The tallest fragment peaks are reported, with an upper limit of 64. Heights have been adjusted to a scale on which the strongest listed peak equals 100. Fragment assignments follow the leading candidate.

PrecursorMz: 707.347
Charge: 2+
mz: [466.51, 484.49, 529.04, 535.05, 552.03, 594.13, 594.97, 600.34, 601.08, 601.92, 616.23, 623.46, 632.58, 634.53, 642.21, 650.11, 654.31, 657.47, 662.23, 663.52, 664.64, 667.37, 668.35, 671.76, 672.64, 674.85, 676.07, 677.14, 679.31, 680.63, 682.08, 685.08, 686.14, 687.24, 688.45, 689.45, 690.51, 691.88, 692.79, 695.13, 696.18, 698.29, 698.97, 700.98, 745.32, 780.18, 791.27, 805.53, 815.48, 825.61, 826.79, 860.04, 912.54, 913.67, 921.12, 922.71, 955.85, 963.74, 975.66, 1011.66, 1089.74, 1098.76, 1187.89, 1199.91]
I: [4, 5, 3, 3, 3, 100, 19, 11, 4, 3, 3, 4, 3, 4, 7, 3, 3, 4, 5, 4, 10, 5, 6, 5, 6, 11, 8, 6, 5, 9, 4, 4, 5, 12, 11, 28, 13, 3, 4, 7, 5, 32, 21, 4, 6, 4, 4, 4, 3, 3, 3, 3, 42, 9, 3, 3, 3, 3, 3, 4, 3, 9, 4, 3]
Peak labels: y_8 = 912.54, precursor-H2O^2 = 698.29, y_11^2 = 600.34, y_8 iso1 = 913.67, y_10 = 1098.76, b_8 = 791.27, y_5 = 623.46
Call: TLTSVSDSPSTYR (prob. 0.99)
Modified residues: none; Molecular formula: C59H96N16O24; Theoretical neutral mass: 1412.6783 Da; Matched intensity: 21%; Bonds covered: 4 of 12

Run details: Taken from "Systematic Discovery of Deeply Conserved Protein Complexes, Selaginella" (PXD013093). Organism: Selaginella moellendorffii. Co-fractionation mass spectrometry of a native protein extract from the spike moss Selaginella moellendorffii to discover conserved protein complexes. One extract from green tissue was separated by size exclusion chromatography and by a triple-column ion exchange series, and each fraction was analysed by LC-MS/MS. The sample: run type: fraction series; material: green tissue; extract: native protein extract, size exclusion chromatography; fraction: SEC fraction 30. The digesting enzyme was trypsin. The instrument was Orbitrap Fusion Lumos. Expect fragment mass errors of up to 0.5 m/z.